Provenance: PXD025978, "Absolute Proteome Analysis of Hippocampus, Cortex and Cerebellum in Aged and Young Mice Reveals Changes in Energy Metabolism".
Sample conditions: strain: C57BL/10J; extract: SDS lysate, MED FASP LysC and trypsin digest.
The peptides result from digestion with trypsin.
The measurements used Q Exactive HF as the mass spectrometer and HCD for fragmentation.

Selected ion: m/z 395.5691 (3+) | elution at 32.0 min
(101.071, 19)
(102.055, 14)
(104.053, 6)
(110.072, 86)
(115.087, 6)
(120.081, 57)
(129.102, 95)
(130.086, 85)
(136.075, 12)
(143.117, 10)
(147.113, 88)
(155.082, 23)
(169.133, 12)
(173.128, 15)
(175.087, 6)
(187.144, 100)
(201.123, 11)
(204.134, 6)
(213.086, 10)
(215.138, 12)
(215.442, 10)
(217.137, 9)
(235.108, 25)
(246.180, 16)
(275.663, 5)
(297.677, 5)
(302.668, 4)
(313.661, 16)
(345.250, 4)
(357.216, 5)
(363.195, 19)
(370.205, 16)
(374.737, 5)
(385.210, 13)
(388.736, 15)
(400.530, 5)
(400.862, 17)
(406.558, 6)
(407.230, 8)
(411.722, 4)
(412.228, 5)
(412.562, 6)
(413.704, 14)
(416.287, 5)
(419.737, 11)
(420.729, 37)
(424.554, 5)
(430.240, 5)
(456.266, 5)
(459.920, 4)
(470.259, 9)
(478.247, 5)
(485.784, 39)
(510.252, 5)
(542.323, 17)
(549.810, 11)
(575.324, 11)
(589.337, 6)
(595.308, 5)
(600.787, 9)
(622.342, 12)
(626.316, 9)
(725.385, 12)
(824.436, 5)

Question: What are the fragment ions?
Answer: y1 at 147.113 | y2 at 246.180 | y3 at 345.250 | y3 2+ at 173.128 | y4 at 416.287 | y9 2+ at 485.784 | y10 2+ at 542.323 | b2 at 215.138 | b6 at 622.342 | b7 2+ at 385.210 | b8 2+ at 420.729 | b9 2+ at 470.259 | y1-H2O at 129.102 | y1-NH3 at 130.086 | b6-H2O 2+ at 302.668 | b8-H2O 2+ at 411.722 | a2 at 187.144 | imm H at 110.072 | imm F at 120.081

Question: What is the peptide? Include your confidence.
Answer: TLGRGHFAVVK, 0.99